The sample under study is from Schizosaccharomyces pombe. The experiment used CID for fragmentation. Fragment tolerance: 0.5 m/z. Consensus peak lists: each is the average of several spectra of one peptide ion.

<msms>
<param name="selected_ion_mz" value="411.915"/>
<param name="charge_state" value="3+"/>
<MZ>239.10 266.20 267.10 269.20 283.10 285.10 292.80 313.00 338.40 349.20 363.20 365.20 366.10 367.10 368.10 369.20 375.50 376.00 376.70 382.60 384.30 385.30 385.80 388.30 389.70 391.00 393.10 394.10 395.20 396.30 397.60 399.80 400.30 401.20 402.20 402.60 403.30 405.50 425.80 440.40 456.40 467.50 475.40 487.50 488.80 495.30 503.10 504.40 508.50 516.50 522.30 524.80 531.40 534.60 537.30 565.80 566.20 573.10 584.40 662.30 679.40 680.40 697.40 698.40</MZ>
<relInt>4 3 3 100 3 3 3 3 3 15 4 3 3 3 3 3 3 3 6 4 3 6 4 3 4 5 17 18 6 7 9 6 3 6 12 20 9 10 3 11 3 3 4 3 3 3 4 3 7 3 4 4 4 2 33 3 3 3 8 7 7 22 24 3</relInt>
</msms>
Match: ANVVSIIPPAPR (firm, 99%)
Elemental formula: C56H96N16O15; Calculated mass: 1232.7241 Da; Species: Schizosaccharomyces pombe; Residues the ladder does not order: A1-V3, S5-I6, P9-R12
Fragment ions: y4 = 440.40, y5 = 537.30, y5(2+) = 269.20, b3 = 285.10, b4 = 384.30, b6 = 584.40, b7 = 697.40, b7(2+) = 349.20, b8(2+) = 397.60, b7-NH3 = 680.40, b7 iso1 = 698.40